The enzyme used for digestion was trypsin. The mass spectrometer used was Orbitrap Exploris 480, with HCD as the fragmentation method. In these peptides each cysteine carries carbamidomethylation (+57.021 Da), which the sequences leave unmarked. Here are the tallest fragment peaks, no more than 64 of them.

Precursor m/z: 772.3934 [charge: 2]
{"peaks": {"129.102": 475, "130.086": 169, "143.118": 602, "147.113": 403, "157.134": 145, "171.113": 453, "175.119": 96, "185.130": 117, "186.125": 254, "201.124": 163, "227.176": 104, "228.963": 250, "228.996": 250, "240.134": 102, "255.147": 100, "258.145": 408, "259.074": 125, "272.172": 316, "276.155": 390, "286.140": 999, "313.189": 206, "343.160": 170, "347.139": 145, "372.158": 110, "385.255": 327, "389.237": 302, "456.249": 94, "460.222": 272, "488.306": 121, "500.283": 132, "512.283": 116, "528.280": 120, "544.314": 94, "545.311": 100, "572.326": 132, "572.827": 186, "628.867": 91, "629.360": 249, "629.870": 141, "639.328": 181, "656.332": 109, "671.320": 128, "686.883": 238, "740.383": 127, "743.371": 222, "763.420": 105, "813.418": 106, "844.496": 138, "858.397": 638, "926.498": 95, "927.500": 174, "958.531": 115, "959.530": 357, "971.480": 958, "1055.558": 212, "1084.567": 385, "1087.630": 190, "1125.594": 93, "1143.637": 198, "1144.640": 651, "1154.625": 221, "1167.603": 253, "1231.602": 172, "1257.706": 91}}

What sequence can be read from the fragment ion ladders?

The 2+ precursor ion, m/z 772.3934, has neutral mass 1542.772 Da.

Starting from water plus a proton (19.018), the y series reads from the C-terminus:
y1 175.119: +156.101 = R
y2 272.172: +97.053 = P
y3 385.255: +113.083 = L/I
y4 500.283: +115.028 = D
y6 743.371: +243.088 = a gap, perhaps D + Q, or E + N, or G + W
y7 858.397: +115.026 = D
y8 971.480: +113.083 = L/I
y9 1084.567: +113.087 = L/I
y10 1231.602: +147.035 = M(+15.99)
The gap from the last y ion to the whole peptide (MH+) is 312.18, which corresponds to an unassigned stretch

We read the b series from the N-terminus, starting from a proton (1.007):
b2 185.130: +184.123 = a gap, perhaps A + L/I
b3 313.189: +128.059 = Q
b4 460.222: +147.033 = M(+15.99)

Putting the steps together: <gap 184.123>QM(ox)LLD<gap 243.088>DLPR. This is not a full sequence. I and L are not distinguished.

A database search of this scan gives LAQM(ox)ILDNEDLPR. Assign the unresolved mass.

LA weighs 184.121, for the gap of 184.123.
NE weighs 243.086, for the gap of 243.088.
Its calculated mass is 1542.771 Da, and the precursor gives 1542.772.

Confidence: almost certain
Assigned peaks: 971.480 (y8), 858.397 (y7), 1084.567 (y9), 385.255 (y3), 272.172 (y2), 460.222 (b4), 1167.603 (y10-CH4SO), 743.371 (y6), 313.189 (b3), 1231.602 (y10), 343.160 (LDN internal), 157.134 (a2), 347.139 (AQM(ox) internal), 500.283 (y4), 185.130 (b2), 255.147 (y2-NH3), 175.119 (y1)
Looks chimeric with: GLDLGKDNLQVLEK [z=2] - 147.113 (y1), 171.113 (b2), 276.155 (y2), 286.140 (b3), 389.237 (y3), 456.249 (b5), 488.306 (y4), 926.498 (b9), 1143.637 (y10)